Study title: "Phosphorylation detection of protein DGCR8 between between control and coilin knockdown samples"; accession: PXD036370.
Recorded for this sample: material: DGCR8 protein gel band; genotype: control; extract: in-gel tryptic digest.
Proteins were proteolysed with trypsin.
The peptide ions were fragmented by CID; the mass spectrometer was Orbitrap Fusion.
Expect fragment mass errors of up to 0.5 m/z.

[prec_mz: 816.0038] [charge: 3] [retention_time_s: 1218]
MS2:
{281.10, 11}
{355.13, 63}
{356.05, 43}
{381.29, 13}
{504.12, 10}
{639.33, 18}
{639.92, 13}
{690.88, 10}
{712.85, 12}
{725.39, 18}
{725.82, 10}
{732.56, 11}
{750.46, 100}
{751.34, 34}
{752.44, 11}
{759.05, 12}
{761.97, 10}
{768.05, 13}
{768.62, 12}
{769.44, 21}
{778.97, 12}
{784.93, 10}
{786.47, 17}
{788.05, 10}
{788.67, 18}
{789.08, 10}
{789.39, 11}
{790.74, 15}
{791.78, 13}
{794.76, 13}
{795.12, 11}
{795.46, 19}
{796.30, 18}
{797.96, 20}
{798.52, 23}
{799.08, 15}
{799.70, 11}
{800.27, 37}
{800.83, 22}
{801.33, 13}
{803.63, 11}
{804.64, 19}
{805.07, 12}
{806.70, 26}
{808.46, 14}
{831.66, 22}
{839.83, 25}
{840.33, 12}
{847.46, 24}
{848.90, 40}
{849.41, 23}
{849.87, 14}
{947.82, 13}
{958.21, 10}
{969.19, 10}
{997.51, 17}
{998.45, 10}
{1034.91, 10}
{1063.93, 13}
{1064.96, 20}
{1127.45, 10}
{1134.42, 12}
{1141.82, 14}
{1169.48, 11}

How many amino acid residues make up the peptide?
22 residues long.

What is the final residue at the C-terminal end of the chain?
K (lysine).

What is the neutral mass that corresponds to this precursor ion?
2444.990 Da [(m/z − 1.00728) × 3].

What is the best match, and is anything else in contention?
YRPDSLDGPM[Oxidation]EGDSC[Carbamidomethyl]PTGNSM[Oxidation]K
Match confidence: 0.99

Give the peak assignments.
381.29 [y3+], 639.33 [b11++], 725.39 [b13++], 732.56 [b6+ or y7-H2O+], 750.46 [y7+], 751.34 [y7+ isotope], 800.27 [y15++], 847.46 [b7+], 848.90 [b15++], 958.21 [y18++], 997.51 [y9+], 998.45 [y9+ isotope], 1063.93 [y20++], 1169.48 [y11+]